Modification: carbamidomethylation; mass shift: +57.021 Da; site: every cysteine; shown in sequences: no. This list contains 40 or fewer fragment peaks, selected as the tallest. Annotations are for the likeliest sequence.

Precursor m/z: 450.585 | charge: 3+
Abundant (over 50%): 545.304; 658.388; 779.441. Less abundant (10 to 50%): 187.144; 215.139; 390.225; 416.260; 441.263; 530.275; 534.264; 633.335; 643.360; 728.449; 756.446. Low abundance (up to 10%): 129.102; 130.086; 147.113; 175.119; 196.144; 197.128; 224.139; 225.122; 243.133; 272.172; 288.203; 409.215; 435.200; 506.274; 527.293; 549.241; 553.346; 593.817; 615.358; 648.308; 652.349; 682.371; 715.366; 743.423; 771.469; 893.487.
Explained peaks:
  129.10 y1-H2O
  130.09 y1-NH3
  147.11 y1
  187.14 a2
  197.13 b2-H2O
  215.14 b2
  390.23 y7^2
  435.20 int(PEHA)
  534.26 int(PEHAV)
  553.35 y5
  633.34 int(PEHAVV)
  779.44 y7
  893.49 y8
Match: TLELNPEHAVVK
Conf.: 0.90
Elemental formula: C60H100N16O19 | Theoretical neutral mass: 1348.7351 Da | Intensity explained: 32% | Bond coverage: 5 of 11 | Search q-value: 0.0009 | From protein: Heat shock protein 90 (PPAR00522_LOCUS21961, A0A7S0YTP6) | Location: 539-550 | Order taken from the database: T1-L2, E3-L4, P6-E7, H8-V11

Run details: Source species: Polytomella sp. SAG 198.80. Conditions of this sample: strain: SAG 198.80; material: cells; medium: HAP medium with acetate (1 gC/L); time: exponential growth phase. The peptides come from proteins digested with trypsin. Acquisition was done on Q Exactive HF.